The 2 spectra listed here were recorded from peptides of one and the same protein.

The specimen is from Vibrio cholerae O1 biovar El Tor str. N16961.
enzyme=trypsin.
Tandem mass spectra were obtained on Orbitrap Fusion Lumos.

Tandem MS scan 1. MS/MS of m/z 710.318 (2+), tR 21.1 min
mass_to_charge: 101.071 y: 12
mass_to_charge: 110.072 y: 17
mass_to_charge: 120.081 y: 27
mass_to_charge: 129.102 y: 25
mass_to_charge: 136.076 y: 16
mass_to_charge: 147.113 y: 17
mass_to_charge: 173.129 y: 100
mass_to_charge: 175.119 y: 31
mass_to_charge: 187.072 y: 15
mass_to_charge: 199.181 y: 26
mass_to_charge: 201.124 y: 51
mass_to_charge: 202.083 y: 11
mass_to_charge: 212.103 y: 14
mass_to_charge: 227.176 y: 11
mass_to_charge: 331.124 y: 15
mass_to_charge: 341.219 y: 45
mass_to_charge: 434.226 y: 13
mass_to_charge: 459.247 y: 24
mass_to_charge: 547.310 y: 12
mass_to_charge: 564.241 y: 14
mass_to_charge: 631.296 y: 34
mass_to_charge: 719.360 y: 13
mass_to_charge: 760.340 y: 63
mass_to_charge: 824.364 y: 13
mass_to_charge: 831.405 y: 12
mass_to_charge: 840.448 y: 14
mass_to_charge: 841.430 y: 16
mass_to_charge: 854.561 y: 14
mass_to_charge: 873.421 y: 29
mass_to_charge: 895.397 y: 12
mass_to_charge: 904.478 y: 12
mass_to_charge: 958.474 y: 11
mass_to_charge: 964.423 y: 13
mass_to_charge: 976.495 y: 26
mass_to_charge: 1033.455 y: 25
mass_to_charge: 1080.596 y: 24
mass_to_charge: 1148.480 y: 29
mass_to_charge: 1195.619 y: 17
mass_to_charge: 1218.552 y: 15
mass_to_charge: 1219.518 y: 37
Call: SLADC(cam)IEGDFHR
Posterior probability: 0.99
Identified fragments: 173.129 is a2 | 760.340 is y6 | 201.124 is b2 | 1219.518 is y10 | 631.296 is y5 | 175.119 is y1 | 873.421 is y7 | 1148.480 is y9 | 120.081 is imm. F | 1033.455 is y8 | 459.247 is y3 | 110.072 is imm. H | 187.072 is int. AD

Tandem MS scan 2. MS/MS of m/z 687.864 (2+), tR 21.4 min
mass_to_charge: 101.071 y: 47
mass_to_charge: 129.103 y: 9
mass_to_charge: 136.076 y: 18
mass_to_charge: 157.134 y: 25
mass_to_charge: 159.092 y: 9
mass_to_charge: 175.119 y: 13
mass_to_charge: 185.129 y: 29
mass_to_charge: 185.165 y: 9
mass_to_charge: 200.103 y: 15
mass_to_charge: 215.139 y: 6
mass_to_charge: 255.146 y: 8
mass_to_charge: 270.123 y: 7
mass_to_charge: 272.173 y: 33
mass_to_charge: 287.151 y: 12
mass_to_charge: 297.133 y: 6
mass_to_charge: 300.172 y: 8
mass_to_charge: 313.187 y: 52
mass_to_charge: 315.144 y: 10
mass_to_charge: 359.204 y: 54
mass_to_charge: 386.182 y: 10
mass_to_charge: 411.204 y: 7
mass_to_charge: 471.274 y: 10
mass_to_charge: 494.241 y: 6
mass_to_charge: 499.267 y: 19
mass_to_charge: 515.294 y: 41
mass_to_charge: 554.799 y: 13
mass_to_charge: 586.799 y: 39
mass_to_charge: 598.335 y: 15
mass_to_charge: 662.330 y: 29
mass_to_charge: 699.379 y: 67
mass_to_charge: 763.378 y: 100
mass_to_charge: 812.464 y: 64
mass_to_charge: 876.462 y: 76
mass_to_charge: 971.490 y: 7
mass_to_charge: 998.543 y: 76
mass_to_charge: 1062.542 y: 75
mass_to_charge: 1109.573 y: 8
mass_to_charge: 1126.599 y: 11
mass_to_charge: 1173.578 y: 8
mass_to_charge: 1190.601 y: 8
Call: LAQWLTM(ox)GVSPR
Posterior probability: 0.99
Identified fragments: 763.378 is y7 | 998.543 is y9-CH4SO | 876.462 is y8 | 1062.542 is y9 | 699.379 is y7-CH4SO | 812.464 is y8-CH4SO | 359.204 is y3 | 313.187 is b3 | 101.071 is imm. Q | 515.294 is y5 | 586.799 is y10-H2O++ | 272.173 is y2 | 662.330 is y6 | 185.129 is b2 | 157.134 is a2 | 499.267 is b4 | 598.335 is y6-CH4SO | 200.103 is int. AQ | 175.119 is y1 | 287.151 is int. QW-CO | 1126.599 is y10-CH4SO | 386.182 is int. AQW | 315.144 is int. QW | 471.274 is a4 | 159.092 is imm. W | 1190.601 is y10 | 1173.578 is y10-NH3 | 300.172 is int. WL | 255.146 is y2-NH3 | 215.139 is int. LT

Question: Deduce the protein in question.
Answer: MoxR-related protein (VC_A0175, Q9KMZ1).

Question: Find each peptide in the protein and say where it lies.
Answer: SLADCIEGDFHR (53-64), LAQWLTMGVSPR (242-253).

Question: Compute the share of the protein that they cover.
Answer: In residues: 24 of 318, or 8%.